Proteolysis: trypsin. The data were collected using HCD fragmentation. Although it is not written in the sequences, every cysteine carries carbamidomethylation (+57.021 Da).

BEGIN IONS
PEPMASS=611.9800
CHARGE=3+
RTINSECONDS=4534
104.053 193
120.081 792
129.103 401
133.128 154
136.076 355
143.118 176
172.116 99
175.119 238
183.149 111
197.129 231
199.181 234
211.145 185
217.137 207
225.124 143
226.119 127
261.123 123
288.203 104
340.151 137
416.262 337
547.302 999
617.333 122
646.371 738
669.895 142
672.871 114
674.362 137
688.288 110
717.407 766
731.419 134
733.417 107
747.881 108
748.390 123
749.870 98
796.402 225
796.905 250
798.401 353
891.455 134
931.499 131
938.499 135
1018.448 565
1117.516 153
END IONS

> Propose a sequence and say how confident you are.
[-17.0265]-QLDFNSSKDVAVMQLR
Assignment confidence: confident
Close rivals: none

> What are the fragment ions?
104.053 (immonium M) | 120.081 (immonium F) | 175.119 (y1) | 197.129 (a2) | 225.124 (b2) | 288.203 (y2) | 340.151 (b3) | 416.262 (y3) | 547.302 (y4) | 617.333 (y11^2) | 646.371 (y5) | 674.362 (y12^2) | 688.288 (b6) | 717.407 (y6) | 796.402 (y14-18^2) | 796.905 (y14-18^2 isotope) | 931.499 (y8) | 1018.448 (b9) | 1117.516 (b10)